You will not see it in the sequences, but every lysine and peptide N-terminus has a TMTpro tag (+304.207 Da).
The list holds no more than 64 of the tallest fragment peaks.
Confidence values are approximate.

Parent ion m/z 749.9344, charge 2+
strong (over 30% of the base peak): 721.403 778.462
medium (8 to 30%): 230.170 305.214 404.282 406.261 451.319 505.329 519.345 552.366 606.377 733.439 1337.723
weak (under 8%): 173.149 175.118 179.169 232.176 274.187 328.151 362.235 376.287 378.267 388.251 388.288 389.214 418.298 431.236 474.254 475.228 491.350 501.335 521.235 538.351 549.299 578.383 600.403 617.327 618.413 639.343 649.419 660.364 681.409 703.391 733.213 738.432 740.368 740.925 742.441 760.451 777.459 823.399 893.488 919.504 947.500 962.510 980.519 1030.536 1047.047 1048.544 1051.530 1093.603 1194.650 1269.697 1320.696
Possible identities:
  TLSDPETK, near certain
Modified residues: only the fixed ones
Precursor mass error: +0.5 ppm
Backbone bonds with an ion: 7 of 7
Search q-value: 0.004
From protein: WD repeat-containing protein 1 (Wdr1, O88342)
Species: Mus musculus
Observed mass: 1497.854 Da
Explained peaks:
305.214	intact tag
328.151	internal-PET
378.267	a_1
406.261	b_1
451.319	y_1
491.350	a_2
501.335	b_2-H2O
519.345	b_2
552.366	y_2
578.383	a_3
606.377	b_3
681.409	y_3
703.391	b_4-H2O
721.403	b_4
740.925	parent-H2O++
760.451	y_4-H2O
778.462	y_4
893.488	y_5
919.504	a_6
947.500	b_6
962.510	y_6-H2O
980.519	y_6
1030.536	b_7-H2O
1048.544	b_7
1093.603	y_7

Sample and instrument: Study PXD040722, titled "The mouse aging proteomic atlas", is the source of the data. Derived from Mus musculus. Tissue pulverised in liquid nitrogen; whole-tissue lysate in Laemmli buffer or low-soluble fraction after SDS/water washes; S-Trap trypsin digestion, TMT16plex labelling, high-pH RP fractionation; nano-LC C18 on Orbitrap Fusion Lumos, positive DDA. Conditions of this sample: strain: C57BL/6J; genotype: wild type; mixed in run: ages 6, 15, 24 and 30 months. Cleavage enzyme: trypsin. Instrument | Orbitrap Fusion Lumos.